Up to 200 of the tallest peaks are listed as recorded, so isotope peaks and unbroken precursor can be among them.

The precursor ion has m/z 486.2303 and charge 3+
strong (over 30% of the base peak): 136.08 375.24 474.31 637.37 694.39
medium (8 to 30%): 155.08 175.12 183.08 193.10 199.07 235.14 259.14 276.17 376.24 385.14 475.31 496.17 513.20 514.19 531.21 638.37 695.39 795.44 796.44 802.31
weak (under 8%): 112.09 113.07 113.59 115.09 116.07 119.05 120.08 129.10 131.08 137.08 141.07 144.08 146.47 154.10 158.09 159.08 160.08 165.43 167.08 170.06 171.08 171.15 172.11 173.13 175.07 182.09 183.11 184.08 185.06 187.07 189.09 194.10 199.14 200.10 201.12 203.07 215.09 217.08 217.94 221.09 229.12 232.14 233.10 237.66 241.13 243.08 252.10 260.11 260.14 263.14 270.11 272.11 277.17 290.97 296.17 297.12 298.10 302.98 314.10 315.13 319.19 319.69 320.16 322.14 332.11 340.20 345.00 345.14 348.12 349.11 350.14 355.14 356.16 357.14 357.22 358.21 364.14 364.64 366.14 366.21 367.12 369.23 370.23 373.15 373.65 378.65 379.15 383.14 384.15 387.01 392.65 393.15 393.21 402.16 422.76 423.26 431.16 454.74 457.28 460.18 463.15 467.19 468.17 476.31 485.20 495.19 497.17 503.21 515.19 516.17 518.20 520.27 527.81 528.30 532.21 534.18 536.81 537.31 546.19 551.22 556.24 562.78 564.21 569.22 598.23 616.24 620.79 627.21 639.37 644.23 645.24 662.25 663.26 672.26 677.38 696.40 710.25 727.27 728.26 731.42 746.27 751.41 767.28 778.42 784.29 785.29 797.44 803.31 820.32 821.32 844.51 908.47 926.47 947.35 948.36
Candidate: QADSEMTGYVVTR
Confidence: 99%
PTMs: none
Molecular formula: C60H97N17O23S
Error: +1.8 ppm
Cleavages seen: 11 of 12
Precursor neutral mass: 1455.669 Da
Stretches of unproven order: Q1-A2
Ions assigned:
  474.31 y4
  375.24 y3
  136.08 imm Y
  694.39 y6
  637.37 y5
  795.44 y7
  695.39 y6 13C
  475.31 y4 13C
  513.20 b5-H2O
  531.21 b5
  276.17 y2
  175.12 y1
  376.24 y3 13C
  193.10 internal-GY-CO
  259.14 y2-NH3
  796.44 y7 13C
  638.37 y5 13C
  385.14 b4-NH3
  199.07 internal-SE-H2O
  183.08 b2-NH3
  235.14 internal-YV-CO
  802.31 b8-H2O
  644.23 b6-H2O
  221.09 internal-GY
  384.15 b4-H2O
  358.21 y3-NH3
  322.14 internal-TGY
  315.13 b3
  201.12 internal-VT
  662.25 b6
  137.08 imm Y 13C
  908.47 y8-H2O
  297.12 b3-H2O
  820.32 b8
  645.24 b6-H2O 13C
  298.10 b3-NH3
  237.66 y4++
  217.08 internal-SE
  320.16 internal-GYV
  171.15 internal-VV-CO
  314.10 internal-DSE-H2O
  263.14 internal-YV
  332.11 internal-DSE
  172.11 a2
  200.10 b2
  696.40 y6 13C2
  532.21 b5 13C
  402.16 b4
  803.31 b8-H2O 13C
  158.09 y1-NH3
  821.32 b8 13C
  159.08 internal-TG
  182.09 b2-H2O
  215.09 internal-MT-H2O
  797.44 y7 13C2
  199.14 internal-VV
  175.07 internal-DS-CO
  454.74 y8-H2O++
  457.28 y4-NH3
  476.31 y4 13C2
  348.12 internal-SEM
  639.37 y5 13C2
  277.17 y2 13C
  357.22 y3-H2O
  233.10 internal-MT
  185.06 internal-DS-H2O
  260.14 y2-NH3 13C
  173.13 internal-VT-CO
  131.08 internal-TG-CO
  189.09 internal-SE-CO
  562.78 y10-H2O++
  203.07 internal-DS
  319.19 y5++
  620.79 y11-NH3++
  663.26 b6 13C
  746.27 b7-NH3
  463.15 internal-DSEM
  141.07 internal-TG-H2O
  319.69 y5++ 13C
  194.10 internal-GY-CO 13C
  183.11 internal-VT-H2O
  187.07 internal-AD
  160.08 internal-TG 13C
  112.09 imm R-NH3
  184.08 b2-NH3 13C

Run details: The biological source of the sample is Homo sapiens. The digest was prepared with trypsin. Note that fragmentation was by HCD.